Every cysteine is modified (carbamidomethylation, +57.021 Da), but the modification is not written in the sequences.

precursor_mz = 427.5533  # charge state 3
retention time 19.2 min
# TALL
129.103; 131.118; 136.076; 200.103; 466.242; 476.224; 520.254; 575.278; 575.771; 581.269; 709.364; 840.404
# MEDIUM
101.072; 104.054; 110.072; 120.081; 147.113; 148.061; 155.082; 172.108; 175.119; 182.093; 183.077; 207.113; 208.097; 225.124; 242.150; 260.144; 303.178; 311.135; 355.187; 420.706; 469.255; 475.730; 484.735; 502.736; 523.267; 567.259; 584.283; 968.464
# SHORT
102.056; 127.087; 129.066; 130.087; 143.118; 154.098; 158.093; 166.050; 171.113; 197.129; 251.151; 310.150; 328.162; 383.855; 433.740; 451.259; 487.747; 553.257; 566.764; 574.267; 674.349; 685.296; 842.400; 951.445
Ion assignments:
- 175.119: y1 +R
- 303.178: y2 +Q
- 466.242: y3 +Y
- 581.269: y4 +D
- 709.364: y5 +K
- 355.187: y5^2
- 840.404: y6 +M
- 420.706: y6^2
- 968.464: y7 +Q
- 484.735: y7^2
- 520.254: y8^2 +A
- 584.283: y9^2 +Q
- 242.150: b2 +LQ
- 158.093: y1-NH3
- 951.445: y7-NH3
- 475.730: y7-H2O^2
- 476.224: y7-NH3^2
- 575.278: y9-H2O^2
- 575.771: y9-NH3^2
- 225.124: b2-NH3
- 172.108: int. QA-CO
- 200.103: int. QA
- 260.144: int. MK
- 328.162: int. QAQ
- 101.072: imm. Q
- 104.054: imm. M
- 136.076: imm. Y
Best candidate: LQAQMKDYQR
Posterior probability: 0.99
Modifications: none | Calculated mass: 1279.6343 Da | Precursor mass error: +2.9 ppm | Intensity explained: 69% | Taxon: Homo sapiens | Order taken from the database: none

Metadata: Sampled organism(s): Homo sapiens. Experimental condition: strain: HUVEC; material: endothelial cell lysate immunoprecipitate; treatment: VEGF; time: 60 min; method: nanoLC-MS/MS Q Exactive, label-free DDA. The protease used was trypsin. The technique used to fragment the peptides was HCD.